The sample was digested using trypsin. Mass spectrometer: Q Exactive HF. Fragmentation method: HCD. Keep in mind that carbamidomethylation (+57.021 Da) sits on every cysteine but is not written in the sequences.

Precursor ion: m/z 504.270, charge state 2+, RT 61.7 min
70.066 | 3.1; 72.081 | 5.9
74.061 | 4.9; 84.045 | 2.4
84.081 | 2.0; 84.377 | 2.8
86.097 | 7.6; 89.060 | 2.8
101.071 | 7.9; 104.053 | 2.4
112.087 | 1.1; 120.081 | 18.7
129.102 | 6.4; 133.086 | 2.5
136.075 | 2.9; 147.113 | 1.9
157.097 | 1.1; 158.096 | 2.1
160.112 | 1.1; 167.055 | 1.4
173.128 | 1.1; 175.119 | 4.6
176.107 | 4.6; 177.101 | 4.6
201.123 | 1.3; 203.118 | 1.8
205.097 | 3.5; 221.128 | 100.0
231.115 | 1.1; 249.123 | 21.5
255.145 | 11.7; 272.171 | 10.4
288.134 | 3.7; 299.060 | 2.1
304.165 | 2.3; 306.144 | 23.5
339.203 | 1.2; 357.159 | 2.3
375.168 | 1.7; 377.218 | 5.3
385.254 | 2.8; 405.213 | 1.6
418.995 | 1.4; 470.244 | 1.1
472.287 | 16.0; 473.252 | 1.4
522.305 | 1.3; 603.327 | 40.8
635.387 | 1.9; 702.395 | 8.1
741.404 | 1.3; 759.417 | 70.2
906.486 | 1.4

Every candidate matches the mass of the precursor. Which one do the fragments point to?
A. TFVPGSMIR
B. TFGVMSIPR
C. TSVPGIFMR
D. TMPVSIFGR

Answer: B (TFGVMSIPR). Matched b and y ions stand at 4 for A, 11 for B, 3 for C and 2 for D.

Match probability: 0.99
Matched peaks: Imm-P 70.07, Imm-V 72.08, a1 74.06, Imm-L/I 86.10, Imm-M 104.05, Imm-R-17 112.09, Imm-F 120.08, GV-28 internal 129.10, GV internal 157.10, SI-28 internal 173.13, y1 175.12, FG-28 internal 177.10, SI internal 201.12, FG internal 205.10, a2 221.13, b2-18 231.12, b2 249.12, y2-17 255.15, y2 272.17, b3-18 288.13, FGV internal 304.17, b3 306.14, GVMS internal 375.17, a4 377.22, y3 385.25, b4 405.21, y4 472.29, y5 603.33, y6 702.40, y7-18 741.40, y7 759.42, y8 906.49